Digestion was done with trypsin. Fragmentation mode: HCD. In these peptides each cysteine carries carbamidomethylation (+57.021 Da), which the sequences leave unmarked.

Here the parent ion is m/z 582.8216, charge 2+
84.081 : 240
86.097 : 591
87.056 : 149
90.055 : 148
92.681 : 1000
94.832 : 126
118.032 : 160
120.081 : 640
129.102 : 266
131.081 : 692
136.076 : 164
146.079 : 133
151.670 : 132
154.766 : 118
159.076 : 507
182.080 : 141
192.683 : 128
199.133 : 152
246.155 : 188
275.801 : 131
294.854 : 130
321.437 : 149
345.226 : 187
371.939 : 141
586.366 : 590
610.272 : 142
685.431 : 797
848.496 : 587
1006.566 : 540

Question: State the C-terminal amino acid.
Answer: Arginine, written R.

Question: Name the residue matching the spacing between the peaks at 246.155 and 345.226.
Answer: The distance between the peaks is 99.071, which fits the residue mass of valine (V), 99.068.

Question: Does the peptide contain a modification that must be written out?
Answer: No modification to report.

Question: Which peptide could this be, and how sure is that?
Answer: SAGTYVQIVAR
Probability: 99%

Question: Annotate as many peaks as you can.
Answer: 86.097 [immonium L/I], 131.081 [a2], 136.076 [immonium Y], 159.076 [b2], 246.155 [y2], 345.226 [y3], 586.366 [y5], 685.431 [y6], 848.496 [y7], 1006.566 [y9]

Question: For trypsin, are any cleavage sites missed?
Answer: None were missed.

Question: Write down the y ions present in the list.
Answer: y2, y3, y5, y6, y7 and y9.

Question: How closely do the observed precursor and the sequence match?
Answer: The calculated m/z comes out at 582.8222, for an error of -1.1 ppm.

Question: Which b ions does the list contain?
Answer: b2.